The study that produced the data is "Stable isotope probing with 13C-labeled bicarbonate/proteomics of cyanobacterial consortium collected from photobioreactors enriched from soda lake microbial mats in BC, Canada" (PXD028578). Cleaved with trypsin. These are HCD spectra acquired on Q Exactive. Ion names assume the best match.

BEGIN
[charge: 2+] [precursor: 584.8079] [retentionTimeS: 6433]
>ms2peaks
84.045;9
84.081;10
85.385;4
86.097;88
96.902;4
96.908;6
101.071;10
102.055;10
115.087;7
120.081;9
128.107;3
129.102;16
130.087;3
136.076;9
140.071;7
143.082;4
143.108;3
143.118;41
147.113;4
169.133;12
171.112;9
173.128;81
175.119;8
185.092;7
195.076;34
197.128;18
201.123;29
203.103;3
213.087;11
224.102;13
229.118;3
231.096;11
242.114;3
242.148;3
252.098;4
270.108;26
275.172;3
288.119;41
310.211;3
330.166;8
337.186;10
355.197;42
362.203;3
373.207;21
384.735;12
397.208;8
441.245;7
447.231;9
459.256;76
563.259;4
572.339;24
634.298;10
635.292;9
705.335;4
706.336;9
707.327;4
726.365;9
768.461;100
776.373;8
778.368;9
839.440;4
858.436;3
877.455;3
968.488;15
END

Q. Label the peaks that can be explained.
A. 84.045 = imm(E-H2O), 84.081 = imm(K-NH3), 86.097 = imm(L/I), 102.055 = imm(E), 129.102 = y(1)-H2O+, 130.087 = y(1)-NH3+, 136.076 = imm(Y), 147.113 = y(1)+, 173.128 = a(2)+, 201.123 = b(2)+, 330.166 = b(3)+, 397.208 = y(3)+, 726.365 = y(6)+, 839.440 = y(7)+, 968.488 = y(8)+

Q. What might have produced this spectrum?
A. TVEIDTLSYK [99%]
Looks chimeric with: ETGIPVLPSQK (2+), giving 231.096 = b(2)+, 275.172 = y(2)+, 288.119 = b(3)+, 362.203 = y(3)+, 459.256 = y(4)+, 572.339 = y(5)+, 768.461 = y(7)+